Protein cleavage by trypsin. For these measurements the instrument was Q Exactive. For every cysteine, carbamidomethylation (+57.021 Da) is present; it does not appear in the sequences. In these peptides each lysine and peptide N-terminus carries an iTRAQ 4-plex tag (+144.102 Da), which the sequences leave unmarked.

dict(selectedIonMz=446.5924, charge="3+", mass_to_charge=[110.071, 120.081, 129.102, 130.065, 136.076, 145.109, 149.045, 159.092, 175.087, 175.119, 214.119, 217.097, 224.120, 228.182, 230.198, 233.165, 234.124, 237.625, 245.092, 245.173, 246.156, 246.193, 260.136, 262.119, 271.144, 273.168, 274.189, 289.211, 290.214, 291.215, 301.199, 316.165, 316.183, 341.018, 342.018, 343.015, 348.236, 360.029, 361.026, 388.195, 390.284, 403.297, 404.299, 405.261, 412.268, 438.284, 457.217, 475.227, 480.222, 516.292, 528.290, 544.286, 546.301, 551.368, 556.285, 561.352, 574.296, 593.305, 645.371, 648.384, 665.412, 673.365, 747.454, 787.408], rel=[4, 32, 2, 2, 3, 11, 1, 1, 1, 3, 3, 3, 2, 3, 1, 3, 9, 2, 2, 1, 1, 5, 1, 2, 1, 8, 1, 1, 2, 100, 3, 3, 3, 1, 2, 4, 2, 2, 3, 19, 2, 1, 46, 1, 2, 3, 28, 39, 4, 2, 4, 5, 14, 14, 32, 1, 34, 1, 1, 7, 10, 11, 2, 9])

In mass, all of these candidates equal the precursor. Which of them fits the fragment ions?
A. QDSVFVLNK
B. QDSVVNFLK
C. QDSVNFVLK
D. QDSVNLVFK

Option B: QDSVVNFLK. Matching b and y ions: 6 for A, 10 for B, 6 for C and 6 for D.

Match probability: 99%
Assigned peaks: {"y(1)": 291.215, "y(2)": 404.299, "y(3)": 551.368, "y(4)": 665.412, "b(1)": 273.168, "b(2)": 388.195, "b(3)": 475.227, "b(4)": 574.296, "b(5)": 673.365, "b(6)": 787.408, "y(1)-17": 274.189, "y(4)-17": 648.384, "y(5)-17": 747.454, "b(3)-18": 457.217, "b(4)-18": 556.285, "a(1)": 245.173, "a(4)": 546.301, "a(5)": 645.371, "internal VN": 214.119, "internal NF-28": 234.124, "internal NF": 262.119, "imm F": 120.081, "intact tag": 145.109}